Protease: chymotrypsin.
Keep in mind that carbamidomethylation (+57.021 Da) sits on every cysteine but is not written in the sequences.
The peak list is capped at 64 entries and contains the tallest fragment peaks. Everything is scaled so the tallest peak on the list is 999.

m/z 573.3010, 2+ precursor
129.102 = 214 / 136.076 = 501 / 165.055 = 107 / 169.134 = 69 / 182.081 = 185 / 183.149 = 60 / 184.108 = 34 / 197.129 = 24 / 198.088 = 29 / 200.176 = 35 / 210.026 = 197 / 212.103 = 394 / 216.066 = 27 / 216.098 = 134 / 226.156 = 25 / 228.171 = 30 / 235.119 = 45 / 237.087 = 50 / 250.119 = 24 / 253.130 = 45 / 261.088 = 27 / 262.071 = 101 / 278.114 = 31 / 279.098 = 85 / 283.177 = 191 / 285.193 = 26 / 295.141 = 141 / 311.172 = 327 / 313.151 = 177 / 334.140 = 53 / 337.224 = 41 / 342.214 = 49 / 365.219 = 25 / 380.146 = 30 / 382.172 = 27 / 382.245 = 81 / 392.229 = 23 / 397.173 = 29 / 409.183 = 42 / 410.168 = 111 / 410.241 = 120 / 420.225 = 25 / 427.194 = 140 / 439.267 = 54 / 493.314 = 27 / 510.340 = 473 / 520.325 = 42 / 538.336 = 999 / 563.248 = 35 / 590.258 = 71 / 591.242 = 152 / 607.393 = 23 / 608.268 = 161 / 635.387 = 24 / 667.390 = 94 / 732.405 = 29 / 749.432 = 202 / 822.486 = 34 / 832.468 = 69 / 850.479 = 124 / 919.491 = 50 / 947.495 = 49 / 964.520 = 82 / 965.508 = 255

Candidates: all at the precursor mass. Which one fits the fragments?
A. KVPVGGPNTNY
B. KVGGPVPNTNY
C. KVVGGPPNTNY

Candidate B, KVGGPVPNTNY.

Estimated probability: 99%
Matched peaks: [(538.34, "b6"), (136.08, "imm(Y)"), (510.34, "a6"), (212.10, "internal-PN"), (311.17, "internal-VPN"), (749.43, "b8"), (182.08, "y1"), (313.15, "internal-PNT"), (608.27, "y5"), (591.24, "y5-NH3"), (295.14, "internal-PNT-H2O"), (427.19, "internal-PNTN"), (216.10, "internal-NT"), (850.48, "b9"), (279.10, "y2-NH3"), (964.52, "b10"), (590.26, "y5-H2O"), (832.47, "b9-H2O"), (169.13, "internal-PV-CO"), (439.27, "b5"), (342.21, "b4"), (947.50, "b10-NH3"), (520.33, "b6-H2O"), (200.18, "a2"), (184.11, "internal-PN-CO"), (822.49, "a9"), (278.11, "y2-H2O"), (380.15, "y3-NH3"), (228.17, "b2"), (198.09, "internal-NT-H2O"), (732.41, "b8-NH3"), (397.17, "y3"), (285.19, "b3"), (635.39, "b7"), (197.13, "internal-PV"), (607.39, "a7")]